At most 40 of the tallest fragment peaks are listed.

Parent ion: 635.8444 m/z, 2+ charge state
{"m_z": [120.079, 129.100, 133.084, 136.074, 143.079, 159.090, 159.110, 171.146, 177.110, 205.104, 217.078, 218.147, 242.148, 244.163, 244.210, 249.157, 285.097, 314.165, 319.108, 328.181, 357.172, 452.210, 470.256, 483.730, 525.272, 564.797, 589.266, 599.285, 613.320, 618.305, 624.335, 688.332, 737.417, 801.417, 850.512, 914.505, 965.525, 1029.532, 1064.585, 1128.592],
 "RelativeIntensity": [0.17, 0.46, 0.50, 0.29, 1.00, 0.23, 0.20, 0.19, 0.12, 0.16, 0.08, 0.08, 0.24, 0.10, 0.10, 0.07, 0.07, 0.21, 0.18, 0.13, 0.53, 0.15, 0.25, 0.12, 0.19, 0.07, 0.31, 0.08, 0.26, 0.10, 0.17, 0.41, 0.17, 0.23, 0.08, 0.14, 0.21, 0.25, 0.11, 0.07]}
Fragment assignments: 357.172 [b_3] | 688.332 [y_5] | 1029.532 [y_8] | 470.256 [b_4] | 242.148 [b_2] | 801.417 [y_6] | 914.505 [y_7]
Candidate peptides:
#1 IQDIIQRDNR (confidence 90%)
Calculated monoisotopic mass: 1269.6789 Da
Share of listed intensity explained: 24%
Cleavages seen: 4 of 9
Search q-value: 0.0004

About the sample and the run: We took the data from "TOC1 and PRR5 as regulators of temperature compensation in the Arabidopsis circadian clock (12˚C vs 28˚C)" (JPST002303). The biological material was derived from Arabidopsis thaliana. The proteins had been digested by trypsin. Acquisition: HCD on Orbitrap Exploris 480.